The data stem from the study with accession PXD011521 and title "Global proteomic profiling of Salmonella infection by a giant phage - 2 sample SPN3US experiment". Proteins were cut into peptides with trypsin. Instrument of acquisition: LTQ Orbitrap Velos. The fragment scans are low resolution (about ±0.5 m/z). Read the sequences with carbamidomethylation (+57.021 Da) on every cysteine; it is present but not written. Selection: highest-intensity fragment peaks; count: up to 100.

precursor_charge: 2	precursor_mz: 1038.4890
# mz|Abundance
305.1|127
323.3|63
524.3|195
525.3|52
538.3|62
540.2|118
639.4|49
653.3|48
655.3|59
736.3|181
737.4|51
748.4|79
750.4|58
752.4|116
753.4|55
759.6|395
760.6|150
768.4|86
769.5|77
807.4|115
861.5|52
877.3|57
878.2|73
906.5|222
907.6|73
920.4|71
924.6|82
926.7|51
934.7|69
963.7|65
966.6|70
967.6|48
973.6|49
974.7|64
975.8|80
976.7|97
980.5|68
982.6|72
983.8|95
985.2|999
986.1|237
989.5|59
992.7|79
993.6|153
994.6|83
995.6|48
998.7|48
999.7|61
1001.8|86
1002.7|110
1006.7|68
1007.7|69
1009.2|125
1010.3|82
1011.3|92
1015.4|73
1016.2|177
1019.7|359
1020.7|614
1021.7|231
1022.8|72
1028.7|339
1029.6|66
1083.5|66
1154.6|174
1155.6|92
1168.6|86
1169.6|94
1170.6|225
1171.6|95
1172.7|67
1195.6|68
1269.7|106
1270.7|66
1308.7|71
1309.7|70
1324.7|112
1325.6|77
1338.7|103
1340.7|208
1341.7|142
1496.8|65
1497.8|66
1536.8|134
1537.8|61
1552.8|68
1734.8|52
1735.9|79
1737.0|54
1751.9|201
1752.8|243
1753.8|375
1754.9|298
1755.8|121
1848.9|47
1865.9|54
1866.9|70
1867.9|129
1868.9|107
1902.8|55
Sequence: no peptide assigned
Precursor neutral mass: 2074.963 Da